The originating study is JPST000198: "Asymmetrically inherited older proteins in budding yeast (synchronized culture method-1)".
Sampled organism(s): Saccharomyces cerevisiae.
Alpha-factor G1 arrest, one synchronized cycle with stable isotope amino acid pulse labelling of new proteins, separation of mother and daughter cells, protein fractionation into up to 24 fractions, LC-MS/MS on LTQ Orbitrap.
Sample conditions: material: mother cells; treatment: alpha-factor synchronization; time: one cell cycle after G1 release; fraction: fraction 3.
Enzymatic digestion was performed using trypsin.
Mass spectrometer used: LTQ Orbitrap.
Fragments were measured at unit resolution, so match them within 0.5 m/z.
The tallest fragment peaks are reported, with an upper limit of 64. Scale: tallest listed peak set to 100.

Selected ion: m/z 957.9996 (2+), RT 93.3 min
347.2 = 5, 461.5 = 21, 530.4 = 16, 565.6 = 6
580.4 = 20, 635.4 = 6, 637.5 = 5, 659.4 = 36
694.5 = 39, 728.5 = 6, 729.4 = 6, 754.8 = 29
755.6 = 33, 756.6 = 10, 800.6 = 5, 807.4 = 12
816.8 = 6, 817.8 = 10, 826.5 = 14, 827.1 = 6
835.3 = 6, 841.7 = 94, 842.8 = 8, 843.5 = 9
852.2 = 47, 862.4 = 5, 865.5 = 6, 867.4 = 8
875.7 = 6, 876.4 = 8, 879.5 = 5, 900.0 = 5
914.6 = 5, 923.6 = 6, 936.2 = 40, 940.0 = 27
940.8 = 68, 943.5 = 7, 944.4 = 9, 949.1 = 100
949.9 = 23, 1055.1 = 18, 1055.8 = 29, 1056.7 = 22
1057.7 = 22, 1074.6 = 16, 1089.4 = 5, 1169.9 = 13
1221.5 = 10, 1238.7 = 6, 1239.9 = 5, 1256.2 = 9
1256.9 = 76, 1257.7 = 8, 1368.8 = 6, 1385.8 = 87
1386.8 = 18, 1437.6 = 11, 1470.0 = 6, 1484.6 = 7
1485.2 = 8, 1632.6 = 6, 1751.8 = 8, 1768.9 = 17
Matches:
1) APDFVESNTIFNLNTVK[Label:13C(6)] | almost certain
Modifications: a heavy SILAC label on K17 | Theoretical neutral mass: 1913.9830 Da | Precursor error: +0.8 ppm | Intensity explained: 51% | Backbone bonds with an ion: 8 of 16 | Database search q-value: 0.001 | Protein match: Cytochrome c oxidase subunit 1 (COX1, P00401) | Protein's organism: Saccharomyces cerevisiae | Precursor neutral mass: 1913.985 Da
Peak annotations: 530.4 = b5, 580.4 = y5, 659.4 = b6, 694.5 = y6, 728.5 = b7-H2O, 816.8 = y14²⁺, 841.7 = y7, 842.8 = y7 M+1, 843.5 = b8-NH3, 943.5 = b9-H2O, 944.4 = b9-NH3, 949.1 = prec-H2O²⁺, 1055.8 = y9, 1074.6 = b10, 1169.9 = y10, 1221.5 = b11, 1238.7 = y11-H2O, 1256.9 = y11, 1368.8 = y12-NH3, 1385.8 = y12, 1386.8 = y12 M+1